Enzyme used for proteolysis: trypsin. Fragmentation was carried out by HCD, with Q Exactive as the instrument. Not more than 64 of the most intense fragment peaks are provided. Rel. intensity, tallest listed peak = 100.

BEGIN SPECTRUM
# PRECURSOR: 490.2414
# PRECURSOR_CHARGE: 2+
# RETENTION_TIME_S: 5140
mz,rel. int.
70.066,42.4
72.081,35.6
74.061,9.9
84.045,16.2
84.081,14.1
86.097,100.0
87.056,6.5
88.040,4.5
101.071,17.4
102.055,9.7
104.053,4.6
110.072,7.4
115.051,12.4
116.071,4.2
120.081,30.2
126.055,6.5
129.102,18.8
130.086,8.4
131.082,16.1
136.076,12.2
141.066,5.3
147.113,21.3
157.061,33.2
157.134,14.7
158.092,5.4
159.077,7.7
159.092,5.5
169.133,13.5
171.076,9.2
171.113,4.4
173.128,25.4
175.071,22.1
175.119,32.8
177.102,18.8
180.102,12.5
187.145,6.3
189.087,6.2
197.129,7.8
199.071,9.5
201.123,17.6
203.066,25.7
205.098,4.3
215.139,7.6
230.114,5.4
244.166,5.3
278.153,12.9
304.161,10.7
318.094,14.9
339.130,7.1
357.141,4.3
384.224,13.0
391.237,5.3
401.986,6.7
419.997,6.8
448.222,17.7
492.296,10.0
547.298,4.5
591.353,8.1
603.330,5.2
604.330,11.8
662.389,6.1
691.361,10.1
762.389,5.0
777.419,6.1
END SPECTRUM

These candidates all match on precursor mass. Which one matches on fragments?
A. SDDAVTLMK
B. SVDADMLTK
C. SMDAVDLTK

A, namely SDDAVTLMK. How many b and y ions does each candidate match? 8 for A, 2 for B and 1 for C.

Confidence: 99%
What each peak is: y1 (147.11), y2 (278.15), y3 (391.24), y5 (591.35), y6 (662.39), y7 (777.42), b2 (203.07), b3 (318.09), y1-H2O (129.10), y1-NH3 (130.09), a2 (175.07), V immonium (72.08), T immonium (74.06), K-NH3 immonium (84.08), L/I immonium (86.10), D immonium (88.04), M immonium (104.05)